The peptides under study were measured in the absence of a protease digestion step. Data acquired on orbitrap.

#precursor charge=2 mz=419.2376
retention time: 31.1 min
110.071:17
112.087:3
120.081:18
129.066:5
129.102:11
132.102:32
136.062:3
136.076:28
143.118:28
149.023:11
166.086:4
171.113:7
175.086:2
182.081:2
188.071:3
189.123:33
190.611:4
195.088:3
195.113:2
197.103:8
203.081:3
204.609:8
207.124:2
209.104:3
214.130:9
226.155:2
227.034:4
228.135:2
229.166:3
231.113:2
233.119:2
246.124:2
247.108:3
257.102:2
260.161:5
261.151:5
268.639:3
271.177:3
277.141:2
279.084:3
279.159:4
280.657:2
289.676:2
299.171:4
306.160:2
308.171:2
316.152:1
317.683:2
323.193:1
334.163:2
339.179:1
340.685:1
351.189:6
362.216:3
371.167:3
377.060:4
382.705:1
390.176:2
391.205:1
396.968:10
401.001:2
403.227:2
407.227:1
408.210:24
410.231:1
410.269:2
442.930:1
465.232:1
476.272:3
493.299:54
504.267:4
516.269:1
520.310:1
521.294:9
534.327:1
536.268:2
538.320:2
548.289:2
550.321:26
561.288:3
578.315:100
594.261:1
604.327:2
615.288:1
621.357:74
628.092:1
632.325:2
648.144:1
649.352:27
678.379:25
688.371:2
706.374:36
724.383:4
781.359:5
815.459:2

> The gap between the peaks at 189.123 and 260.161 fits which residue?
Observed difference: 71.038. Matching residue: alanine (A). Residue mass: 71.037.

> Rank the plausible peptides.
GRHGLGAGL, 0.99

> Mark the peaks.
110.071 -> imm H; 112.087 -> imm R-NH3; 129.066 -> internal-GA; 132.102 -> y1; 171.113 -> y2-H2O; 189.123 -> y2; 195.088 -> internal-HG; 197.103 -> b2-NH3; 204.609 -> b4++; 214.130 -> b2; 228.135 -> internal-GLG; 260.161 -> y3; 261.151 -> b5++; 280.657 -> b6-H2O++; 299.171 -> y4-H2O; 308.171 -> internal-HGL; 323.193 -> a3; 334.163 -> b3-NH3; 351.189 -> b3; 408.210 -> b4; 410.231 -> prec-H2O++; 493.299 -> a5; 504.267 -> b5-NH3; 521.294 -> b5; 550.321 -> a6; 561.288 -> b6-NH3; 578.315 -> b6; 621.357 -> a7; 632.325 -> b7-NH3; 649.352 -> b7; 678.379 -> a8; 706.374 -> b8

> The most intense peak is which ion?
m/z 578.315 is b6: the first 6 residues (GRHGLG), charge 1+.

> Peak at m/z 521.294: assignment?
m/z 521.294 is assigned as b5, that is, the first 5 residues (GRHGL), charge 1+.

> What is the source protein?
DDB1- and CUL4-associated factor 10 (DCAF10, Q5QP82), residues 108 to 116.

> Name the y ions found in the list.
y1, y2 and y3.